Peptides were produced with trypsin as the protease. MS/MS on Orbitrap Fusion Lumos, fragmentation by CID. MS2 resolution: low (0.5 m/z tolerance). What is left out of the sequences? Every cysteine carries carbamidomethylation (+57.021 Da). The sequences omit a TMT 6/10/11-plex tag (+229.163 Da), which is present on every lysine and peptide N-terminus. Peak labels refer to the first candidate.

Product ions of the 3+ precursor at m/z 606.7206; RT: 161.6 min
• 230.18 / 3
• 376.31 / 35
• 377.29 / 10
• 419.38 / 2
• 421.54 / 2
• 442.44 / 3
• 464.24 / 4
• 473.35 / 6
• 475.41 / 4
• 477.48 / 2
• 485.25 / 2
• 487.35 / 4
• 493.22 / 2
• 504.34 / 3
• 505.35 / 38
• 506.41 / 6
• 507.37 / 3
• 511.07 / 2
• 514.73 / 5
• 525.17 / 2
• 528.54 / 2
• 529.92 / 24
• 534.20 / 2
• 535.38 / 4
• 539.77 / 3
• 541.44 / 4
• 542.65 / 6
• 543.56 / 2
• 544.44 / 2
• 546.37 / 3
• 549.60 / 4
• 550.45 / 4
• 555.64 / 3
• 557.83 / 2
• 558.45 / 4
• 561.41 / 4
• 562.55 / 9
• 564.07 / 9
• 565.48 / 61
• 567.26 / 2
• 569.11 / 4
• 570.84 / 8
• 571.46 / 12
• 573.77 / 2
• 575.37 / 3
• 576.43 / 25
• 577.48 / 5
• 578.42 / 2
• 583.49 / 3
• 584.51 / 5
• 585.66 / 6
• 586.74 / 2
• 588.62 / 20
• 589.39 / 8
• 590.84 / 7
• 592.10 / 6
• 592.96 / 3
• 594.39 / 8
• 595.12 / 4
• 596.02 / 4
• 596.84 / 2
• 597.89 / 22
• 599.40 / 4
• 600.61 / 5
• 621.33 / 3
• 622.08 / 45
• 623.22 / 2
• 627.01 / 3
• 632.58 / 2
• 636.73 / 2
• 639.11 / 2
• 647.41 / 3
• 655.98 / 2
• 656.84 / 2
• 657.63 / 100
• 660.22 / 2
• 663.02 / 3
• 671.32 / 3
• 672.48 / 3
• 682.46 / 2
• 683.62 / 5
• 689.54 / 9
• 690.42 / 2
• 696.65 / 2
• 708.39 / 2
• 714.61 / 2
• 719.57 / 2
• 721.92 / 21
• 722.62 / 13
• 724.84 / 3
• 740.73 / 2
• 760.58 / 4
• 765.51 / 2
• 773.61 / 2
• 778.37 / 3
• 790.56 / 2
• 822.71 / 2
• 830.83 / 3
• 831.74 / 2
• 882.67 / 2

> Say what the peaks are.
| m/z | ion |
|---|---|
| 376.31 | y1 +K |
| 505.35 | y2 +E |
| 576.43 | y3 +A |
| 689.54 | y4 +L |
| 760.58 | y5 +A |
| 529.92 | b8 2+ |
| 565.48 | b9 2+ +A |
| 622.08 | b10 2+ +L |
| 657.63 | b11 2+ +A |
| 721.92 | b12 2+ or y12 2+ |
| 506.41 | y2 iso1 |
| 577.48 | y3 iso1 |
| 690.42 | y4 iso1 |

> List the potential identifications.
FAALITVLALAEK
Confidence: firm, 99%
Close rivals: none found

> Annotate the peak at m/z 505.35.
The peak at m/z 505.35 is the ion y2, which here means the last 2 residues (EK), charge 1+.

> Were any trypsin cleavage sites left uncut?
None.

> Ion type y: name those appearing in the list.
y1, y2, y3, y4 and y5.

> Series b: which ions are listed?
b8, b9, b10 and b11.